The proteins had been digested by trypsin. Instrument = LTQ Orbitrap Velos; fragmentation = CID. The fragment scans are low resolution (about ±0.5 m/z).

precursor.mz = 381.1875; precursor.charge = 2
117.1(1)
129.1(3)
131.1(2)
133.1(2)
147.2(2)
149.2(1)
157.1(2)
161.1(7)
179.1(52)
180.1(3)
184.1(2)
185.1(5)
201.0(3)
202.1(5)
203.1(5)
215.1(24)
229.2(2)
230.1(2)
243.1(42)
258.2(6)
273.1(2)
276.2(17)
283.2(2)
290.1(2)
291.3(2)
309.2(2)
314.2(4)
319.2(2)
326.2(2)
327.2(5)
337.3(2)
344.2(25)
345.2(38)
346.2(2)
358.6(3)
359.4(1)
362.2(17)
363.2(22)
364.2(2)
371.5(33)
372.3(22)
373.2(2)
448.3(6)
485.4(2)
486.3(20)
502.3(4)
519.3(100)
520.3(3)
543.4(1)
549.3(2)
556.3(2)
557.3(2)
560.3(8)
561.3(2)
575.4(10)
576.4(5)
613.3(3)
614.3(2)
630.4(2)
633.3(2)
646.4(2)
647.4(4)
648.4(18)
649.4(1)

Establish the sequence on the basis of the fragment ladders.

Precursor m/z = 381.1875, charge = 2+, neutral mass = 760.360 Da.

Series: y; read from: C-terminus; start: water plus a proton (19.018):
y1 147.2: +128.2 = K/Q
y2 276.2: +129.0 = E
y4 448.3: +172.1 = possibly A + T, or D + G (order not shown)
y5 519.3: +71.0 = A
y6 648.4: +129.1 = E
How far from the last y ion to MH+? 113.0 = L/I

Beginning at a proton (1.007), read the b ions from the N-terminus:
b2 243.1: +242.1 = possibly E + L/I, or K/Q + N (order not shown)
b3 314.2: +71.1 = A
b5 486.3: +172.1 = possibly A + T, or D + G (order not shown)
From: last b ion; to: whole peptide (MH+ - H2O); difference: 257.1 = possibly A + W, or E + K/Q, or R + T (order not shown)

Sequence with mass gaps: LEA(172.1 Da)E(K/Q). Any L could be I.

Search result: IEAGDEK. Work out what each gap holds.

The gap of 172.1 is GD, calculated 172.048.
The peptide's calculated mass is 760.360 Da.

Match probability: 0.99
Ion assignments:
y1-H2O: 129.1
y1: 147.2
a2: 215.1
b2: 243.1
y2-H2O: 258.2
y2: 276.2
b3: 314.2
y4: 448.3
b5: 486.3
y5-NH3: 502.3
y5: 519.3
y5 isotope: 520.3
y6: 648.4
y6 isotope: 649.4